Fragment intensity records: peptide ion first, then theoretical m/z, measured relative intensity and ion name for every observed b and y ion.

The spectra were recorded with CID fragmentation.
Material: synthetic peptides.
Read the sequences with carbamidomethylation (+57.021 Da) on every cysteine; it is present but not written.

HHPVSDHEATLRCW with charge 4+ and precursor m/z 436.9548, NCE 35
186.593 = 6 = b3^2+ | 205.097 = 9 = y1 | 236.127 = 17 = b4^2+ | 270.793 = 13 = b7^3+ | 275.125 = 3 = b2 | 279.643 = 2 = b5^2+ |
313.807 = 85 = b8^3+ | 317.660 = 4 = y4^2+ | 337.486 = 84 = b9^3+ | 365.128 = 26 = y2 | 368.184 = 11 = y5^2+ | 371.169 = 12 = b10^3+ |
372.178 = 16 = b3 | 403.703 = 5 = y6^2+ | 405.686 = 37 = b7^2+ | 408.863 = 5 = b11^3+ | 425.524 = 39 = y10^3+ | 460.897 = 15 = b12^3+ |
468.224 = 3 = y7^2+ | 470.207 = 23 = b8^2+ | 471.246 = 6 = b4 | 490.898 = 6 = y12^3+ | 505.726 = 18 = b9^2+ | 514.241 = 35 = b13^3+ |
521.229 = 30 = y3 | 536.584 = 2 = y13^3+ | 536.753 = 12 = y8^2+ | 556.249 = 12 = b10^2+ | 558.278 = 2 = b5 | 594.267 = 4 = y9^2+ |
612.791 = 2 = b11^2+ | 634.313 = 24 = y4 | 637.783 = 100 = y10^2+ | 673.305 = 10 = b6 | 687.317 = 13 = y11^2+ | 690.842 = 1 = b12^2+ |
735.361 = 36 = y5 | 735.843 = 16 = y12^2+ | 806.398 = 18 = y6 | 935.440 = 2 = y7

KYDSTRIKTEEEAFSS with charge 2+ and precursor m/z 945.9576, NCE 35
407.193 = 6 = b3 | 540.230 = 1 = y5 | 547.304 = 2 = b9^2+ | 570.775 = 1 = y10^2+ | 595.272 = 1 = b5 | 611.825 = 2 = b10^2+ |
669.273 = 3 = y6 | 676.346 = 4 = b11^2+ | 740.868 = 14 = b12^2+ | 742.865 = 3 = y13^2+ | 751.373 = 7 = b6 | 776.386 = 39 = b13^2+ |
798.315 = 3 = y7 | 800.378 = 7 = y14^2+ | 849.920 = 100 = b14^2+ | 864.457 = 11 = b7 | 881.910 = 14 = y15^2+ | 893.436 = 93 = b15^2+ |
899.363 = 6 = y8 | 992.552 = 25 = b8 | 1027.458 = 5 = y9 | 1093.600 = 2 = b9 | 1140.542 = 3 = y10 | 1222.643 = 14 = b10 |
1351.685 = 8 = b11 | 1397.691 = 2 = y12 | 1480.728 = 3 = b12 | 1484.723 = 11 = y13 | 1551.765 = 3 = b13 | 1599.750 = 3 = y14 |
1762.813 = 1 = y15

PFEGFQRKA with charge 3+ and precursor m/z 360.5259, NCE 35
218.150 = 3 = y2 | 245.128 = 12 = b2 | 325.193 = 4 = y5^2+ | 353.703 = 28 = y6^2+ | 374.251 = 8 = y3 | 418.225 = 52 = y7^2+ |
431.193 = 7 = b4 | 491.759 = 100 = y8^2+ | 495.761 = 9 = b8^2+ | 502.310 = 5 = y4 | 706.399 = 4 = y6

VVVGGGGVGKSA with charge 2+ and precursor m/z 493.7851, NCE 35
177.087 = 11 = y2 | 199.144 = 36 = b2 | 298.213 = 13 = b3 | 305.182 = 4 = y3 | 355.234 = 5 = b4 | 362.203 = 19 = y4 |
394.717 = 43 = y10^2+ | 405.745 = 8 = b10^2+ | 412.255 = 4 = b5 | 444.251 = 3 = y11^2+ | 449.261 = 40 = b11^2+ | 461.272 = 4 = y5 |
469.277 = 4 = b6 | 518.293 = 6 = y6 | 526.298 = 4 = b7 | 575.315 = 9 = y7 | 625.367 = 19 = b8 | 632.336 = 17 = y8 |
682.388 = 6 = b9 | 689.358 = 55 = y9 | 788.426 = 100 = y10 | 810.483 = 39 = b10 | 887.495 = 2 = y11 | 897.515 = 4 = b11